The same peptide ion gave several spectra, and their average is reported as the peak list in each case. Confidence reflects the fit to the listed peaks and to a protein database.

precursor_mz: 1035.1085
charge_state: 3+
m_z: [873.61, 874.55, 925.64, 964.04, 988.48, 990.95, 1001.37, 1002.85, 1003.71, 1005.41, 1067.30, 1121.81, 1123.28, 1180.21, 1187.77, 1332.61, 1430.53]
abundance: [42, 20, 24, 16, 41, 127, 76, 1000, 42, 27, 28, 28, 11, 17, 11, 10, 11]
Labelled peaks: [(1002.85, "p-H3PO4 3+"), (1001.37, "b17 2+"), (873.61, "y7"), (988.48, "y8"), (1067.30, "b19-H3PO4 2+"), (874.55, "y7 iso1")]
Best match: LTEQEENGTKESS(+79.97)EETKDDKPEENEK (30%); alternatively LTEQEENGTKES(+79.97)SEETKDDKPEENEK (30%); alternatively LTEQEENGT(+79.97)KESSEETKDDKPEENEK (15%); alternatively LT(+79.97)EQEENGTKESSEETKDDKPEENEK (10%); alternatively anything else (15%)

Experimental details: Biological source: Plasmodium falciparum. Note that fragmentation was by CID. Fragments were measured at unit resolution, so match them within 0.5 m/z.